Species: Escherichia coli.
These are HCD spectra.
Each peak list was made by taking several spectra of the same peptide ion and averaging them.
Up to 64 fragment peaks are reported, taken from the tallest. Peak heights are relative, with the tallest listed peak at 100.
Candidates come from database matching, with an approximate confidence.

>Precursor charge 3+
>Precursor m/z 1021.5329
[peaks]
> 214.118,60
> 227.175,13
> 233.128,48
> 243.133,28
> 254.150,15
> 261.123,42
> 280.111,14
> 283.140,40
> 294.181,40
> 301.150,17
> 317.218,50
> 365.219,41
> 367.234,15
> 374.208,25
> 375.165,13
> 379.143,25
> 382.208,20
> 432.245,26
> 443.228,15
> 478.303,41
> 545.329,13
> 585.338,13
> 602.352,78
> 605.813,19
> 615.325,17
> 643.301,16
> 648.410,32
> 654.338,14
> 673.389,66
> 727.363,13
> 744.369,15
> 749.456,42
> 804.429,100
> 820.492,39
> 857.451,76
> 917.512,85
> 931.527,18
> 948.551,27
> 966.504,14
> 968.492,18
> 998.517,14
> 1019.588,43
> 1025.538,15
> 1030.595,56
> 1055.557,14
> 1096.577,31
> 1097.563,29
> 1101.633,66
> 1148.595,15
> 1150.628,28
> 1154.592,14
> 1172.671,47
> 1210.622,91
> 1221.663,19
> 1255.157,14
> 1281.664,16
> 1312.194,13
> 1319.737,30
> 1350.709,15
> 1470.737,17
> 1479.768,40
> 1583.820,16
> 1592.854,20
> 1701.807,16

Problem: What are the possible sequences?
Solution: IEVRFPDPAANPYLC[+57.0215]FAALLMAGLDGIK
P(correct): 99%

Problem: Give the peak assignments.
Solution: 804.429 y8; 1210.622 b11; 917.512 y9; 602.352 y6; 857.451 b7; 1101.633 y11; 673.389 y7; 1030.595 y10; 317.218 y3; 233.128 int PY-CO; 1172.671 y12; 261.123 int PY; 1479.768 y14; 283.140 int ANP; 1096.577 b10; 1319.737 y13; 1097.563 b10 isotope; 243.133 b2; 432.245 y4; 379.143 int C[+57.0215]FA; 374.208 int PYL; 1592.854 y15; 605.813 b11 2+; 1470.737 b13; 1583.820 b14; 1025.538 b9; 654.338 b12 2+; 227.175 int LL; 375.165 int NPY; 545.329 y5; 727.363 b13-NH3 2+

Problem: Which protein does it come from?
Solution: Glutamine synthetase (glnA, P0A9C5), residues 357 to 384.